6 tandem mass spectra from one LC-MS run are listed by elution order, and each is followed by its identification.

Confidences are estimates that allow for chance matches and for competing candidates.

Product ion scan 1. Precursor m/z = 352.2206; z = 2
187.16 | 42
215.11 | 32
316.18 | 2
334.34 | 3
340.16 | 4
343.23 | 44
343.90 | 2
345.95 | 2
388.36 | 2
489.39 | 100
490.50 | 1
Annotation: 489.39 -> y5 | 215.11 -> b2 +TI | 316.18 -> b3 +T | 187.16 -> a2 | 343.23 -> prec-H2O++ | 490.50 -> y5 isotope
Peptide candidates:
1. TITVAAK: 0.90
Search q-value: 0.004; Protein: Small ribosomal subunit protein uS17A (rpsQ1, Q8A485); Neutral mass: 702.427 Da; Residues the ladder does not order: T1-I2, V4-K7

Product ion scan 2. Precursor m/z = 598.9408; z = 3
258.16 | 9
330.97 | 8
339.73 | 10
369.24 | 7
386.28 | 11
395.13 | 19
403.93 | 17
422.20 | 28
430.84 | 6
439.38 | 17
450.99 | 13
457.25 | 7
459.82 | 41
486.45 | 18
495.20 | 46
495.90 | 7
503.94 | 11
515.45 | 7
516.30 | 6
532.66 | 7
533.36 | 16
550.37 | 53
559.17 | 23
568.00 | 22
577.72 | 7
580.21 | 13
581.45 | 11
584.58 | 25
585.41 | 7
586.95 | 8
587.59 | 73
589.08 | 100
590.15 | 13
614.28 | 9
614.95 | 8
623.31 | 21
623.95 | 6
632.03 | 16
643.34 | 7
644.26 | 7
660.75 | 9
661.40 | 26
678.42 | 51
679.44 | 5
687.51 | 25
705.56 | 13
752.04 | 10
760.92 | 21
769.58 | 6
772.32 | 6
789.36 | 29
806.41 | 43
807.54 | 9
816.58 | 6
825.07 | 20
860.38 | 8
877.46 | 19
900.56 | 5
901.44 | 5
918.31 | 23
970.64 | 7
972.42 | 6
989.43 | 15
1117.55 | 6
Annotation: 422.20 -> y3 +M[Oxidation]QK | 550.37 -> y4 +Q | 678.42 -> y5 +Q | 339.73 -> y5++ | 806.41 -> y6 +Q | 403.93 -> y6++ | 877.46 -> y7 +A | 439.38 -> y7++ | 503.94 -> y8++ +E | 568.00 -> y9++ +Q | 632.03 -> y10++ +Q | 705.56 -> y11++ +F | 769.58 -> y12++ +Q | 258.16 -> b2 +QE | 386.28 -> b3 +Q | 533.36 -> b4 +F | 661.40 -> b5 +Q | 789.36 -> b6 +Q | 918.31 -> b7 +E | 459.82 -> b7++ | 989.43 -> b8 +A | 495.20 -> b8++ | 1117.55 -> b9 +Q | 687.51 -> b11++ +QQ | 369.24 -> b3-NH3 | 643.34 -> b5-H2O | 644.26 -> b5-NH3 | 772.32 -> b6-NH3 | 450.99 -> b7-H2O++ | 972.42 -> b8-NH3 | 486.45 -> b8-H2O++ | 614.28 -> b10-H2O++ | 752.04 -> b12-H2O++ | 825.07 -> b13++ or y13-H2O++ | 679.44 -> y5 isotope | 807.54 -> y6 isotope
Peptide candidates:
1. QEQFQQEAQQQM[Oxidation]QK: 0.99
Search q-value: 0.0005; Protein: Membrane protein (BatF92_02180, A0A0P0F000); Neutral mass: 1793.801 Da; Residues the ladder does not order: Q1-E2, M12-K14

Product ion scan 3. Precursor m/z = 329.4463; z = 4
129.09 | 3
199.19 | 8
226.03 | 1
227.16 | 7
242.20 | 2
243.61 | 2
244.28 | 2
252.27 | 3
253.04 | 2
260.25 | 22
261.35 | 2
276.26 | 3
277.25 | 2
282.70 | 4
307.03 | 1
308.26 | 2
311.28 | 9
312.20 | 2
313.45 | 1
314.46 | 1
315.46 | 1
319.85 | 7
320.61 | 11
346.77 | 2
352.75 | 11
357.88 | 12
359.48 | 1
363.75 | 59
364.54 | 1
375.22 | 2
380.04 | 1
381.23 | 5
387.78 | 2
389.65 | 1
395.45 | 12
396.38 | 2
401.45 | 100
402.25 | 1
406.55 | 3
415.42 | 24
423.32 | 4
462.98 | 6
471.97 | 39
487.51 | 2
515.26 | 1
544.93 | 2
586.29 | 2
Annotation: 260.25 -> y2 +LK | 252.27 -> y4++ +KD | 387.78 -> y7++ +GVD | 423.32 -> y8++ +A | 487.51 -> y9++ +K | 363.75 -> y10+++ +D | 401.45 -> y11+++ +L | 227.16 -> b2 +IL | 352.75 -> b10+++ | 129.09 -> y1-H2O | 395.45 -> y11-H2O+++ | 199.19 -> a2 | 357.88 -> y10-H2O+++ or y10-NH3+++
Peptide candidates:
1. ILDKAGVDKDLK: 0.99
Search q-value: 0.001; Protein: Small ribosomal subunit protein uS13 (rpsM, Q8A499); Neutral mass: 1313.756 Da; Residues the ladder does not order: G6-D8, K9-D10, L11-K12

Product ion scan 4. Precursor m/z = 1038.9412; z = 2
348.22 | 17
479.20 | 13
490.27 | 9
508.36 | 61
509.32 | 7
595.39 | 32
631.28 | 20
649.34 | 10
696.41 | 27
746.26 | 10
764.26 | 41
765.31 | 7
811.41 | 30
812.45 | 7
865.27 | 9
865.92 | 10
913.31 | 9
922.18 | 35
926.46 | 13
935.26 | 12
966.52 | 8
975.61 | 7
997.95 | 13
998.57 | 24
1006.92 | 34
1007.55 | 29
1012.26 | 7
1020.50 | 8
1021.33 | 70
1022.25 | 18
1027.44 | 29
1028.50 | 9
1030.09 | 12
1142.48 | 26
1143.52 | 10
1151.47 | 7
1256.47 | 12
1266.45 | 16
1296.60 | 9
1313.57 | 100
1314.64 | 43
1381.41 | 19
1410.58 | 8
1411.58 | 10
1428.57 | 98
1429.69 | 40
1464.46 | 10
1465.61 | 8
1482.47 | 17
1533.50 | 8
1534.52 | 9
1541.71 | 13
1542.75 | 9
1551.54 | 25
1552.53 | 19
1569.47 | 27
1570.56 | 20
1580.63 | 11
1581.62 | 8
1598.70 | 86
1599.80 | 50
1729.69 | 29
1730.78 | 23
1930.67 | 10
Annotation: 508.36 -> y4 | 595.39 -> y5 +S | 696.41 -> y6 +T | 811.41 -> y7 +D | 926.46 -> y8 +D | 1027.44 -> y9 +T | 1142.48 -> y10 +D | 1256.47 -> y11 +N | 1313.57 -> y12 +G | 1428.57 -> y13 +D | 1541.71 -> y14 +L | 1598.70 -> y15 +G | 1729.69 -> y16 +M | 865.27 -> y16++ | 922.18 -> y17++ +L | 348.22 -> b3 +M[Oxidation]SL | 479.20 -> b4 +M | 649.34 -> b6 +GL | 764.26 -> b7 +D | 935.26 -> b9 +GN | 1151.47 -> b11 +DT | 1266.45 -> b12 +D | 1381.41 -> b13 +D | 1482.47 -> b14 +T | 1569.47 -> b15 +S | 1930.67 -> b18 +PTY | 490.27 -> y4-H2O | 1296.60 -> y12-NH3 | 1410.58 -> y13-H2O | 1411.58 -> y13-NH3 | 1580.63 -> y15-H2O | 631.28 -> b6-H2O | 746.26 -> b7-H2O | 1551.54 -> b15-H2O | 1030.09 -> prec-H2O++ | 509.32 -> y4 isotope | 765.31 -> b7 isotope | 812.45 -> y7 isotope | 1028.50 -> y9 isotope | 1143.52 -> y10 isotope | 1314.64 -> y12 isotope | 1429.69 -> y13 isotope | 1542.75 -> y14 isotope | 1570.56 -> b15 isotope | 1599.80 -> y15 isotope | 1730.78 -> y16 isotope
Peptide candidates:
1. M[Oxidation]SLMGLDGNDTDDTSPTYK: 0.98
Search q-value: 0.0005; Protein: Molecular chaperone DnaK (yocK, A0A0P0F0A3); Neutral mass: 2075.868 Da; Residues the ladder does not order: M1-S2, P16-Y18

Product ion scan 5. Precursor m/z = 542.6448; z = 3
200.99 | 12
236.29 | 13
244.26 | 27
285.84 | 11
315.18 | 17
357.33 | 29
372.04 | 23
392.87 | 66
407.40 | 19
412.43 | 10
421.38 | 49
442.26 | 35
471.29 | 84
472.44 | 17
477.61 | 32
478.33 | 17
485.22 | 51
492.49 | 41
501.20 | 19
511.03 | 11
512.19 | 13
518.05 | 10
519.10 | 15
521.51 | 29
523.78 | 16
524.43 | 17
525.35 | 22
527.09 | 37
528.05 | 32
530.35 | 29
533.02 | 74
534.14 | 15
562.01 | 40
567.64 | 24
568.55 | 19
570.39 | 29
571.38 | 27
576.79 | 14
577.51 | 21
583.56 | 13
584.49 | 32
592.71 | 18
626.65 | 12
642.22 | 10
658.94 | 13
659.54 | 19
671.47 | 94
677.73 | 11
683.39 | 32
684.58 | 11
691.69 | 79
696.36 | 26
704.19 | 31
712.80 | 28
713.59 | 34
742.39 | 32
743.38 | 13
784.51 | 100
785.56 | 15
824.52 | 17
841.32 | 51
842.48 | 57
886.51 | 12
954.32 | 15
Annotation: 244.26 -> y2 +PK | 357.33 -> y3 +L | 485.22 -> y4 +Q | 584.49 -> y5 +V | 671.47 -> y6 +S | 784.51 -> y7 +L | 392.87 -> y7++ | 471.29 -> y9++ +GV | 592.71 -> y11++ +EN | 642.22 -> y12++ +V | 677.73 -> y13++ +A | 712.80 -> y14++ +A | 200.99 -> b2 +IS | 742.39 -> b8 | 372.04 -> b8++ | 841.32 -> b9 +V | 421.38 -> b9++ | 477.61 -> b10++ +L | 521.51 -> b11++ +S | 691.69 -> b14++ +VQL | 412.43 -> b9-H2O++ | 562.01 -> b12-H2O++ | 442.26 -> b5 or y8++ | 743.38 -> b8 isotope | 785.56 -> y7 isotope
Peptide candidates:
1. ISAAVENGVLSVQLPK picked at isotope +1: 0.90
Neutral mass: 1624.913 Da (M+1 peak); Residues the ladder does not order: I1-S2, E6-N7, P15-K16

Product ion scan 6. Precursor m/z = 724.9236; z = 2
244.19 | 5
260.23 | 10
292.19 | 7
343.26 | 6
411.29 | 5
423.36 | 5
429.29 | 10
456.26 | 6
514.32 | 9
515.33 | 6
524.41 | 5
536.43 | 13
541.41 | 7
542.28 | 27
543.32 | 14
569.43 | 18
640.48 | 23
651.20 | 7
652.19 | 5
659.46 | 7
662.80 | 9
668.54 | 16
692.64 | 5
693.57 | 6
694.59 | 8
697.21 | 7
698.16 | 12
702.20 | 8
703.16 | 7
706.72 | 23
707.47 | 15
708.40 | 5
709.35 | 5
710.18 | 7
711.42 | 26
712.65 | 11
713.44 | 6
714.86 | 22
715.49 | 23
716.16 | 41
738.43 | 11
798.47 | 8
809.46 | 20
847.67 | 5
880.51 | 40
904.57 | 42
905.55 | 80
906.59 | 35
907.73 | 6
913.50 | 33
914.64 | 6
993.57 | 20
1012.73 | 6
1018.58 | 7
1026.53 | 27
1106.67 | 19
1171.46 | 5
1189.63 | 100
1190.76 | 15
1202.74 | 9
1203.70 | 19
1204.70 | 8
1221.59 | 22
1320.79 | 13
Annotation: 260.23 -> y2 +KL | 423.36 -> y3 +Y | 536.43 -> y4 +L | 738.43 -> y6 +SD | 809.46 -> y7 +A | 880.51 -> y8 +A | 993.57 -> y9 +L | 1106.67 -> y10 +L | 1221.59 -> y11 +D | 1320.79 -> y12 +V | 343.26 -> b3 +KVD | 456.26 -> b4 +L | 569.43 -> b5 +L | 640.48 -> b6 +A | 711.42 -> b7 +A | 798.47 -> b8 +S | 913.50 -> b9 +D | 1026.53 -> b10 +L | 1189.63 -> b11 +Y | 659.46 -> b12++ +K | 1203.70 -> y11-H2O | 693.57 -> b7-H2O | 541.41 -> a5 | 716.16 -> prec-H2O++ | 914.64 -> b9 isotope | 1190.76 -> b11 isotope
Peptide candidates:
1. KVDLLAASDLYKL: 0.99
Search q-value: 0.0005; Protein: ACT domain-containing protein (BatF92_24990, A0A0N7IA16); Neutral mass: 1447.833 Da; Residues the ladder does not order: none

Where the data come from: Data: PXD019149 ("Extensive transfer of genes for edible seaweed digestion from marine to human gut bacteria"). Species of origin: Bacteroides thetaiotaomicron. Recorded for this sample: strain: 3731. The protease used was trypsin. Fragment spectra were generated by CID and measured on LTQ Orbitrap Classic. Expect fragment mass errors of up to 0.5 m/z.